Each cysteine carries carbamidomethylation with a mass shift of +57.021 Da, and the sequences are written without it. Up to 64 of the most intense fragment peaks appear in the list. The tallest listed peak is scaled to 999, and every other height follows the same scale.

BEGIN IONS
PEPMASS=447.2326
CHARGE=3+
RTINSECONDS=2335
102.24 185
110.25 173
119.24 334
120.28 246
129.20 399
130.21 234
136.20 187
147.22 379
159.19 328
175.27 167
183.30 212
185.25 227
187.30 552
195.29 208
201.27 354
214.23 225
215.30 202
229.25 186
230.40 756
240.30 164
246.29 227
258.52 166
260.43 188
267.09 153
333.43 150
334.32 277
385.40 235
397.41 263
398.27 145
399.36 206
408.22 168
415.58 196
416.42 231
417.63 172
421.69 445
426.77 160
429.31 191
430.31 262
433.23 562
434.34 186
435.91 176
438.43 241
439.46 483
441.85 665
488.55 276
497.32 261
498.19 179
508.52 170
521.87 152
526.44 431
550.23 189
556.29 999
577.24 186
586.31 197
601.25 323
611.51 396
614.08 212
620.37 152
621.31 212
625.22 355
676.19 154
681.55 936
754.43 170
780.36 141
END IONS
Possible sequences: {"TQVEQEVEHLK": 0.99}
Formula: C57H94N16O21
Mass error: -1.5 ppm
Share of listed intensity explained: 17%
Cleavages seen: 6 of 10
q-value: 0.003
Organism: Mus musculus
Fragment ions: y1 +K = 147.22, y2 +L = 260.43, y3 +H = 397.41, y4 +E = 526.44, y6 +EV = 754.43, y7²⁺ +Q = 441.85, b5 = 586.31, y1-H2O = 129.20, a4 = 430.31, immonium H = 110.25

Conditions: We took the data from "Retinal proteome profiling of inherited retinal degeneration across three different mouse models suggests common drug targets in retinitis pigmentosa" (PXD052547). Species sampled: Mus musculus. The study profiles the retinal proteome of three inherited retinal degeneration mouse models (rd10, RhoP23H/WT and Rpe65 knockout) against age- and sex-matched wild-type mice to find shared disease pathways and drug targets in retinitis pigmentosa. Cohorts were raised at two institutions and measured in three facilities with data-dependent or data-independent acquisition. The runs here are P23H heterozygous retinas from one data-dependent acquisition cohort. Protease: trypsin. The mass spectrometer used was Orbitrap Fusion Lumos, with HCD as the fragmentation method. The fragment scans are low resolution (about ±0.5 m/z).